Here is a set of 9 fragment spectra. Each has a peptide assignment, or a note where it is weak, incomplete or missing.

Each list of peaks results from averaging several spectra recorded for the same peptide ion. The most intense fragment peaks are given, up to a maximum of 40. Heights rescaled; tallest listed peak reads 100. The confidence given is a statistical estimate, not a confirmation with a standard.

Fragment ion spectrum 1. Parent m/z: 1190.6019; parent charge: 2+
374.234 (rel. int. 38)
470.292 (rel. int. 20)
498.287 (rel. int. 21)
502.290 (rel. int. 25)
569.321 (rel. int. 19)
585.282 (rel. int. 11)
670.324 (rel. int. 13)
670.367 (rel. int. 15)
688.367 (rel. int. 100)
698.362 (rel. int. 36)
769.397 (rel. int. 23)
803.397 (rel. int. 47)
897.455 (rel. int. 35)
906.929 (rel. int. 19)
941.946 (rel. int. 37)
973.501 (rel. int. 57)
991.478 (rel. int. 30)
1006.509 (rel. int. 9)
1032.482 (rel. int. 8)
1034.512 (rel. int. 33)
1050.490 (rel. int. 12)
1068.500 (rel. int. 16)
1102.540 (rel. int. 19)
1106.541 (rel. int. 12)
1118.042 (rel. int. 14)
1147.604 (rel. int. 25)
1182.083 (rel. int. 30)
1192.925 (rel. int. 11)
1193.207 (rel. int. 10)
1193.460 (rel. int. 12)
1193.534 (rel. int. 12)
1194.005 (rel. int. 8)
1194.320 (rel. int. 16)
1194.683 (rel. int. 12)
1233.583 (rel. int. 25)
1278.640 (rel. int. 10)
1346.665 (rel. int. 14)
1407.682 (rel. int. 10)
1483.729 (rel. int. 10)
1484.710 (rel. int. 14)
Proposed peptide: VALDVAEAQHLMEGLDWQGAVK
Est. probability: 0.99
Explained peaks: [(374.234, "y4"), (470.292, "a5"), (498.287, "b5"), (502.290, "y5"), (569.321, "b6"), (670.367, "a7"), (688.367, "y6"), (698.362, "b7"), (769.397, "b8"), (803.397, "y7"), (897.455, "b9"), (941.946, "y17 2+"), (973.501, "y9"), (991.478, "y18 2+"), (1006.509, "a10"), (1032.482, "b19 2+"), (1034.512, "b10"), (1102.540, "y10"), (1147.604, "b11"), (1182.083, "parent-NH3 2+"), (1233.583, "y11"), (1278.640, "b12"), (1346.665, "y12"), (1407.682, "b13"), (1483.729, "y13"), (1484.710, "y13 13C")]

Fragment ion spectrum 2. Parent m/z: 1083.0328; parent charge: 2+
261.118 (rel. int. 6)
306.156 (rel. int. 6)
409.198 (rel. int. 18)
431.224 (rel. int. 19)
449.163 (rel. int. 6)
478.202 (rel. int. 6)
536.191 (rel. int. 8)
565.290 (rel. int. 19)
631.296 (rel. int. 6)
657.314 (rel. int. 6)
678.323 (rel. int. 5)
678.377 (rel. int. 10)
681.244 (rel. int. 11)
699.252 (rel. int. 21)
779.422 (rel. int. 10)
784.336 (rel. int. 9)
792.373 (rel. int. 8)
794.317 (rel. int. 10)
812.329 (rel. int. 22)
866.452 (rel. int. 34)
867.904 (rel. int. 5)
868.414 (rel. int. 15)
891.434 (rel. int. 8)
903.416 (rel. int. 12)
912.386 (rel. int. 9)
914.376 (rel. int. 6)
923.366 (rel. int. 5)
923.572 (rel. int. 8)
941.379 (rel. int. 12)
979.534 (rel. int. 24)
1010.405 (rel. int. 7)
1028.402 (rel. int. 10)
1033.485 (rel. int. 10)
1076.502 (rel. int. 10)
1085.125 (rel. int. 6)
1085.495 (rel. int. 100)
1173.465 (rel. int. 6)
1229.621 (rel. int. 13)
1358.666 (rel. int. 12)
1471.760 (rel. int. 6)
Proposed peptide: VPYAPEGLEAIIFTADGDMR
Est. probability: 0.90
Explained peaks: [(306.156, "y2"), (431.224, "b4"), (478.202, "y4"), (657.314, "b6"), (867.904, "y16 2+"), (912.386, "y8"), (1033.485, "y19 2+")]

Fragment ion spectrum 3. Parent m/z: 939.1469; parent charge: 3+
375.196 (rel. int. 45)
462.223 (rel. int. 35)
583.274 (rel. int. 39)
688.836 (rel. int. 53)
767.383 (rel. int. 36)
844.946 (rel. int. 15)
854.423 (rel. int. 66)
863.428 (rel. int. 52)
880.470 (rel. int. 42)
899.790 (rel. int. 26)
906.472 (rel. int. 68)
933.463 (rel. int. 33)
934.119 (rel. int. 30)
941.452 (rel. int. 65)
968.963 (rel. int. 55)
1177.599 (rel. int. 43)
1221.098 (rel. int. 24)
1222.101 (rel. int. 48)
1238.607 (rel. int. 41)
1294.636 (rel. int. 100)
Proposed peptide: VQFSSDQSHLLVVHETQLAIYDASK
Est. probability: 0.90
Explained peaks: [(375.196, "b3"), (462.223, "b4"), (583.274, "y5"), (767.383, "y7"), (863.428, "y8-NH3"), (880.470, "y8"), (933.463, "parent-NH3 3+"), (1177.599, "y21 2+"), (1221.098, "y22 2+"), (1238.607, "y11"), (1294.636, "y23 2+")]

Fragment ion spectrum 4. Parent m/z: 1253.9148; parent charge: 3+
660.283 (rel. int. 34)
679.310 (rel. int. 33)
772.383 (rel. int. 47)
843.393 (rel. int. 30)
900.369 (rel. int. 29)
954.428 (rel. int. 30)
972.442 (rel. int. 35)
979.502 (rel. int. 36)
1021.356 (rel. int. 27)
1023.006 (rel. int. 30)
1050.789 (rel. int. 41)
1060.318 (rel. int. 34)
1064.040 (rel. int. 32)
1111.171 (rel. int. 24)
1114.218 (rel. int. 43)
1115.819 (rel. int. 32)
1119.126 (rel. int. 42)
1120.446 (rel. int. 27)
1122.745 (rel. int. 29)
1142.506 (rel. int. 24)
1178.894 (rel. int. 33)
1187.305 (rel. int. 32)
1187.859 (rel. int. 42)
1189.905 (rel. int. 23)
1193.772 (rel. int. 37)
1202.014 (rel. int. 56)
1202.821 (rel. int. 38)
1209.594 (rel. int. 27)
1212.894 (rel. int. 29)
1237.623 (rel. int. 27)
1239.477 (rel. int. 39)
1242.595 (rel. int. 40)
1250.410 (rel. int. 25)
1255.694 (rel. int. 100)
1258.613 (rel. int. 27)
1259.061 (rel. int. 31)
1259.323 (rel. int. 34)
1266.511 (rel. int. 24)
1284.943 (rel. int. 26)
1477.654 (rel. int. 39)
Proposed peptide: VVESEDIAENTGLGFPHTSHC(cam)LASGDIMISC(cam)LGDK
Est. probability: 0.60
Not ruled out: other (prob. 0.40)
Explained peaks: [(679.310, "y6"), (772.383, "b7"), (843.393, "b8"), (954.428, "b9-H2O"), (972.442, "b9"), (1187.859, "y33 3+"), (1202.014, "y22 2+"), (1258.613, "y23 2+")]

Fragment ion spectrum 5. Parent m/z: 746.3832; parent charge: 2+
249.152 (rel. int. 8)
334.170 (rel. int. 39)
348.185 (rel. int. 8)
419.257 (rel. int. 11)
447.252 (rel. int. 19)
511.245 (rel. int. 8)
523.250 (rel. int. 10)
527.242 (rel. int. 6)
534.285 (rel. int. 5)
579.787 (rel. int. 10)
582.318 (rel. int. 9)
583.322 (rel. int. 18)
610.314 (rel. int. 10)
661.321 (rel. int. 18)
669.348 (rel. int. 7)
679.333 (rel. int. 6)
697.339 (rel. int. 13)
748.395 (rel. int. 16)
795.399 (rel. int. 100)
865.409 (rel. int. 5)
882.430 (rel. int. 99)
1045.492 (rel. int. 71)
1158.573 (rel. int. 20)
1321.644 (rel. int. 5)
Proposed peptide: VAYLYSPDGTLHR
Est. probability: 0.99
Explained peaks: [(334.170, "b3"), (348.185, "internal-AYL"), (419.257, "a4"), (447.252, "b4"), (511.245, "internal-AYLY"), (523.250, "y9 2+"), (527.242, "internal-YLYS"), (579.787, "y10 2+"), (582.318, "a5"), (583.322, "y5"), (610.314, "b5"), (661.321, "y11 2+"), (669.348, "a6"), (679.333, "b6-H2O"), (697.339, "b6"), (795.399, "y7"), (865.409, "y8-NH3"), (882.430, "y8"), (1045.492, "y9"), (1158.573, "y10"), (1321.644, "y11")]

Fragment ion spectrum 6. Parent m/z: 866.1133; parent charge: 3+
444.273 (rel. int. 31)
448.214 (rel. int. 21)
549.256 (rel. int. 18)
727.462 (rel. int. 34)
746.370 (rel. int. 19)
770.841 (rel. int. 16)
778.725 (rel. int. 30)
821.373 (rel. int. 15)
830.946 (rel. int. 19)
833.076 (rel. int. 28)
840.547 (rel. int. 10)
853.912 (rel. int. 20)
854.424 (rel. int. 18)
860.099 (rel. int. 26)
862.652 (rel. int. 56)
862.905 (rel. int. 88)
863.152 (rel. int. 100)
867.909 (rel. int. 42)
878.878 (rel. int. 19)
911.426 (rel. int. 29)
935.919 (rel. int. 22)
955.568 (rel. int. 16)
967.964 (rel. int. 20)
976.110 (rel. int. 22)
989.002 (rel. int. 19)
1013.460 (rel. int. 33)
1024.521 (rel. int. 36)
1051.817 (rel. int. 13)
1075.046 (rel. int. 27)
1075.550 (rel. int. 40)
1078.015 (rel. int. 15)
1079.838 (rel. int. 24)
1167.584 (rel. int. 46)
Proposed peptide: VYGQTATTDHHSELTDIGIIPSLK
Est. probability: 0.90
Explained peaks: [(444.273, "y4"), (448.214, "b4"), (549.256, "b5"), (727.462, "y7"), (770.841, "b14 2+"), (778.725, "y22 3+"), (821.373, "b15 2+"), (833.076, "y23 3+"), (840.547, "y8"), (860.099, "parent-H2O 3+"), (878.878, "b16 2+"), (955.568, "y9"), (989.002, "y18 2+"), (1024.521, "y19 2+"), (1075.046, "y20 2+"), (1075.550, "y20 2+ 13C"), (1167.584, "y22 2+")]

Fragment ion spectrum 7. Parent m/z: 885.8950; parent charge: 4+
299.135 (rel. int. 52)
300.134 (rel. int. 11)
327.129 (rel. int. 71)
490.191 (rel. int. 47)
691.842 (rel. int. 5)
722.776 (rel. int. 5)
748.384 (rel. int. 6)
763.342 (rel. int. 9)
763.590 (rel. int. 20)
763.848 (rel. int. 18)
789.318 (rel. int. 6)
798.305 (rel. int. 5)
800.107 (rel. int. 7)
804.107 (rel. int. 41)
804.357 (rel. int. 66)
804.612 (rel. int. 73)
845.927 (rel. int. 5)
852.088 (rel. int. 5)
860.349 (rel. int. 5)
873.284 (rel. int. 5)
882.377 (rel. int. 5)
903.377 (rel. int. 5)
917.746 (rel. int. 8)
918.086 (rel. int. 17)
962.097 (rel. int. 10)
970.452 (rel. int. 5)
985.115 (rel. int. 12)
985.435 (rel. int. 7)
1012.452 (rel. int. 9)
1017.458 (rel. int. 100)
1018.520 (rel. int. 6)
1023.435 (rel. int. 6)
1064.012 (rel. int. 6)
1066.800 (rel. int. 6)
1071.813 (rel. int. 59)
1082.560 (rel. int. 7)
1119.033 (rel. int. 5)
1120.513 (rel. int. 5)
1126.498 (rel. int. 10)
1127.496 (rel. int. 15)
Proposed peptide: YYYPAMC(cam)SNHQDEN(deam)SALLHYIQTHQDNVK
Est. probability: 0.40
Not ruled out: YYYPAMC(cam)SN(deam)HQDENSALLHYIQTHQDNVK (prob. 0.20); YYYPAMC(cam)SNHQ(deam)DENSALLHYIQTHQDNVK (prob. 0.20); other (prob. 0.20)
Too few site-determining ions to place the modification firmly.
Explained peaks (first sequence): [(299.135, "a2"), (300.134, "internal-PAM"), (327.129, "b2"), (490.191, "b3"), (691.842, "y11 2+"), (748.384, "y12 2+"), (763.590, "y26 4+"), (763.848, "y26 4+ 13C"), (789.318, "b6"), (804.357, "y27 4+"), (804.612, "y27 4+ 13C"), (918.086, "y23 3+"), (985.435, "y25 3+"), (1023.435, "b17 2+"), (1082.560, "y9"), (1119.033, "y19-NH3 2+"), (1126.498, "y28 3+"), (1127.496, "y19 2+")]

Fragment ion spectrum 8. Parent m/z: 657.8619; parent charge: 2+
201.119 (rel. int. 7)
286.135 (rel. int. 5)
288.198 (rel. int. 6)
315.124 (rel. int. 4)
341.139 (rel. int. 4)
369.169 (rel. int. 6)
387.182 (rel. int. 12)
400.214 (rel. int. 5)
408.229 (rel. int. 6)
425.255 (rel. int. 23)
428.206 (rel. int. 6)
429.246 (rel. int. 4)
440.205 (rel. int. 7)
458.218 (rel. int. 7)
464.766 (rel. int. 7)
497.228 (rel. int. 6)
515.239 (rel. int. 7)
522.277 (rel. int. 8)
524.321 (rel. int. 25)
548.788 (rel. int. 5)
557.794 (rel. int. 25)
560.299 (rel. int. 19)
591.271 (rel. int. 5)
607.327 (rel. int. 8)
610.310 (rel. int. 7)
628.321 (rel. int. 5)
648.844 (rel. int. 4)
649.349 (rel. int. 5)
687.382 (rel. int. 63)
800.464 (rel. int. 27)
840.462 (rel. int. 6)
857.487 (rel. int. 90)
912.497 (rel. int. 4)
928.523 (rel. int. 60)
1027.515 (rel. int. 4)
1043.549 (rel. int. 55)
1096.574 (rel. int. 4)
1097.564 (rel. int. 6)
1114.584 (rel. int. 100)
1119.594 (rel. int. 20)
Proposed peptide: TVADAGLYVHLR
Est. probability: 0.99
Explained peaks: [(201.119, "b2"), (286.135, "internal-VAD"), (288.198, "y2"), (315.124, "internal-ADAG"), (369.169, "b4-H2O"), (387.182, "b4"), (408.229, "y3-NH3"), (425.255, "y3"), (429.246, "y7 2+"), (440.205, "b5-H2O"), (458.218, "b5"), (464.766, "y8 2+"), (497.228, "b6-H2O"), (515.239, "b6"), (522.277, "y9 2+"), (524.321, "y4"), (548.788, "y10-H2O 2+"), (557.794, "y10 2+"), (607.327, "y11 2+"), (610.310, "b7-H2O"), (628.321, "b7"), (648.844, "parent-H2O 2+"), (649.349, "parent-H2O 2+ 13C"), (687.382, "y5"), (800.464, "y6"), (840.462, "y7-NH3"), (857.487, "y7"), (928.523, "y8"), (1027.515, "b10"), (1043.549, "y9"), (1096.574, "y10-H2O"), (1097.564, "y10-NH3"), (1114.584, "y10")]

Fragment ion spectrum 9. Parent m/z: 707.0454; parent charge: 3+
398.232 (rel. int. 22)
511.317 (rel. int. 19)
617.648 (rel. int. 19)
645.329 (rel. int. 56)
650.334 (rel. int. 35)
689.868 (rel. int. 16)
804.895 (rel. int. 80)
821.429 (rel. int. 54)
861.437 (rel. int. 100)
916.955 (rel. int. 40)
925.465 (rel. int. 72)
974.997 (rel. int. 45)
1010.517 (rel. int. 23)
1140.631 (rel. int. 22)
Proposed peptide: VAVQLN(deam)DTHPTLAIPELMR
Est. probability: 0.90
Explained peaks: [(398.232, "b4"), (511.317, "b5"), (645.329, "y5"), (650.334, "y17 3+"), (689.868, "y12 2+"), (804.895, "y14 2+"), (861.437, "y15 2+"), (916.955, "y16-NH3 2+"), (925.465, "y16 2+"), (974.997, "y17 2+"), (1010.517, "y18 2+"), (1140.631, "y10")]

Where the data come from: The sample was sourced from Zea mays. Ions fragmented via CID.